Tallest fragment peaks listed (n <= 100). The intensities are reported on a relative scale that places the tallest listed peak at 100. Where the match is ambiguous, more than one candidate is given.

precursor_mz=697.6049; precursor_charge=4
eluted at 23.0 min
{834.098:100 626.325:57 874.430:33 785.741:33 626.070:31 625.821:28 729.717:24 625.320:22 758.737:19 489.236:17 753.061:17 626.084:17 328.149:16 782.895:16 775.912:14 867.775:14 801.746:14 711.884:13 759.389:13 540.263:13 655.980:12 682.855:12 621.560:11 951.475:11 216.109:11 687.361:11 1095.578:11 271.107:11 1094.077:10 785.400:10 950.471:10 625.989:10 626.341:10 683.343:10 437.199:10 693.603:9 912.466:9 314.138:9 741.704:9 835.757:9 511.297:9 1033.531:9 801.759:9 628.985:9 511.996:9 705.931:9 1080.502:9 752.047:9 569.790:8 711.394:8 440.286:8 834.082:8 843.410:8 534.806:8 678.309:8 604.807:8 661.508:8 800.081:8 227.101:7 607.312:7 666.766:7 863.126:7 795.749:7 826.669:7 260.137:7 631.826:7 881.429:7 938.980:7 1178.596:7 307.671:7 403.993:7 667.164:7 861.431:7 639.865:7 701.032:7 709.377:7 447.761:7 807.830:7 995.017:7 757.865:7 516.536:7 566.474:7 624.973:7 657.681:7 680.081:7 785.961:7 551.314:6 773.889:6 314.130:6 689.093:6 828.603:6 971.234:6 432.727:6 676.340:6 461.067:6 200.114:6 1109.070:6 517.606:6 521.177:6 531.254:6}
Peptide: WTPESPTIKPSPTASKEYFEKVHQ
Reliability: 99%
Competing matches: none
Modifications: none
Chemical formula: C128H191N31O39
Calculated mass: 2786.3915 Da
Share of listed intensity explained: 41%
Bond coverage: 12 of 23
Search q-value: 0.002
Precursor neutral mass: 2786.390 Da
Stretches of unproven order: P6-T7, P10-T13, A14-K16, Y18-E20, K21-Q24
Fragment ions:
mz,ion
260.137,a2
328.149,int. TPE
440.286,int. PTIK
511.297,y4
531.254,y8-H2O++
540.263,y8++
625.320,int. PESPTI
625.821,y22++++
625.989,y16+++
626.070,y22++++ iso1
626.325,y22++++ iso2
683.343,y11++
729.717,y19+++
758.737,y20+++
773.889,y13-NH3++
801.746,y21+++
834.098,y22+++
867.775,y23+++
874.430,y15++
950.471,y7
951.475,y7 iso1
995.017,y17++
1094.077,y19++

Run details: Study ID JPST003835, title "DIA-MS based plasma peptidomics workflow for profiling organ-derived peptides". Species: Mus musculus. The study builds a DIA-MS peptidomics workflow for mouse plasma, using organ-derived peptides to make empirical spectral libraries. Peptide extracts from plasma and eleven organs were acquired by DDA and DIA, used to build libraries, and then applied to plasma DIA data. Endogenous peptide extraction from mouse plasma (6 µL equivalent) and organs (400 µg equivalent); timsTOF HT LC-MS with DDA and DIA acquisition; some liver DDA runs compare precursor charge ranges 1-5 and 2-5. No enzymatic digestion preceded the measurement of these peptides. Measured on timsTOF HT.